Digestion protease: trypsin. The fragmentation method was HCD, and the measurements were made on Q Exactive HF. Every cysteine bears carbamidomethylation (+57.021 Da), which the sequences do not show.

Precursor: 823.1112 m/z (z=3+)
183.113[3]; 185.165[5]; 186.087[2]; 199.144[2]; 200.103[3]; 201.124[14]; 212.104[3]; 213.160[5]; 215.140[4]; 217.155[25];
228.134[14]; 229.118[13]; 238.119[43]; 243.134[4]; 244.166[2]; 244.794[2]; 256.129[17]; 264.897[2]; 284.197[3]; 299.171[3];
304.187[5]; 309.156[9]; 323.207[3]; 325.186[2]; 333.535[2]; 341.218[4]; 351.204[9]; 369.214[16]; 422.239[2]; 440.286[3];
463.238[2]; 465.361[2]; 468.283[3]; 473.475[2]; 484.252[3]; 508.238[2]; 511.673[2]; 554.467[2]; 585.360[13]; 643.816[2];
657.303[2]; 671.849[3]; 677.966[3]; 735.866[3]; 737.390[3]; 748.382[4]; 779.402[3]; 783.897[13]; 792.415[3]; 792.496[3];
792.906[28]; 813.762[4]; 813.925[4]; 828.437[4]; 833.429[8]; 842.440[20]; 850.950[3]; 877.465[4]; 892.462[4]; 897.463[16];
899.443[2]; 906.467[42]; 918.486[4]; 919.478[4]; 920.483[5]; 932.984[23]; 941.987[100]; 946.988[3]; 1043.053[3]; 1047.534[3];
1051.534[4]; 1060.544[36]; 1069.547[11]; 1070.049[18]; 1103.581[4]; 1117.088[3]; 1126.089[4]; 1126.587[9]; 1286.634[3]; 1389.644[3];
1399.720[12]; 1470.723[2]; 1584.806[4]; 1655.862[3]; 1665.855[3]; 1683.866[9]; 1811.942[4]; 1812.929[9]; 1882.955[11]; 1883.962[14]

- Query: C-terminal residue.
  Valine (V).

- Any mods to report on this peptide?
  No reportable modification.

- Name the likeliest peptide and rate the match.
  EVIEGEELHHLLGQVQAPGTLVV
Reliability: near certain, 99%

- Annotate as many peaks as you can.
  * 185.165 = internal-VI-CO
* 186.087 = internal-GQ
* 199.144 = y2-H2O
* 200.103 = internal-QA
* 201.124 = a2
* 213.160 = internal-VI
* 215.140 = internal-TL
* 217.155 = y2
* 228.134 = internal-QV
* 229.118 = b2
* 238.119 = internal-PGT-H2O
* 243.134 = internal-IE
* 256.129 = internal-PGT
* 284.197 = internal-LLG
* 299.171 = internal-LGQ
* 369.214 = internal-PGTL
* 468.283 = internal-PGTLV
* 585.360 = y6
* 643.816 = b11 2+
* 657.303 = b6
* 783.897 = b14-H2O 2+
* 792.906 = b14 2+
* 833.429 = b15-H2O 2+
* 842.440 = b15 2+
* 897.463 = b16-H2O 2+
* 899.443 = b8
* 906.467 = b16 2+
* 932.984 = b17-H2O 2+
* 941.987 = b17 2+
* 1060.544 = b20-H2O 2+
* 1069.547 = b20 2+
* 1070.049 = b20 2+ iso1
* 1117.088 = b21-H2O 2+
* 1126.089 = b21 2+
* 1126.587 = b21 2+ iso1
* 1286.634 = b11
* 1399.720 = b12
* 1584.806 = b14
* 1665.855 = b15-H2O
* 1683.866 = b15
* 1811.942 = b16
* 1882.955 = b17
* 1883.962 = b17 iso1

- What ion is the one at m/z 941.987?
  The annotation at m/z 941.987 is b17 2+, which stands for the first 17 residues (EVIEGEELHHLLGQVQA), charge 2+.